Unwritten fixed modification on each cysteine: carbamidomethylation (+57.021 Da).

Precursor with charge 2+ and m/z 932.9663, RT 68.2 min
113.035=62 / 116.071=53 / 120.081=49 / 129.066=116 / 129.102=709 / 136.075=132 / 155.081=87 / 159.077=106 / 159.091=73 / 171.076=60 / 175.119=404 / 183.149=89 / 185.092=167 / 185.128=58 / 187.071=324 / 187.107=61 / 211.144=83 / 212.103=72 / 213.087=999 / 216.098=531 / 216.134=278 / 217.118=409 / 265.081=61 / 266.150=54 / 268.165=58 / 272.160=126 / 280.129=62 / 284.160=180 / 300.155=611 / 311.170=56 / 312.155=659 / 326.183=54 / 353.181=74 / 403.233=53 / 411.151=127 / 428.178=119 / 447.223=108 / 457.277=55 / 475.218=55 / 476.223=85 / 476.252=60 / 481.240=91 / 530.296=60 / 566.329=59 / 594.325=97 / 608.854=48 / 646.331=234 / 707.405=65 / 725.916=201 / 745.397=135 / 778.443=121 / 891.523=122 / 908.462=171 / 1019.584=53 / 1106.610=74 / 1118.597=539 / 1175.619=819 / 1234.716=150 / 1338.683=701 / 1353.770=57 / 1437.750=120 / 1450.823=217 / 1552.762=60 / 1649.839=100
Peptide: TNPDVYGPLYVGIWDR (0.99)
Mods: none | Chemical formula: C87H125N21O25 | Explained intensity: 43% | Precursor neutral mass: 1863.918 Da
Marked peaks: 136.075 Imm-Y, 159.091 Imm-W, 175.119 y1, 216.098 b2, 268.165 int GPL, 312.155 int PDV, 411.151 b4-NH3, 428.178 b4, 475.218 int PDVY, 476.223 y3, 530.296 int PLYVG, 646.331 y5, 745.397 y6, 908.462 y7, 1118.597 y9, 1175.619 y10, 1338.683 y11, 1437.750 y12, 1649.839 y14

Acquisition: organism=Synechococcus elongatus PCC 7942 = FACHB-805. Sample details: strain: PCC 7942; material: isolated thylakoid membranes; genotype: wild type; medium: BG11; treatment: growth light (40 µmol photons m-2 s-1); time: 14 days. Protease: trypsin. Spectra were acquired on Q Exactive.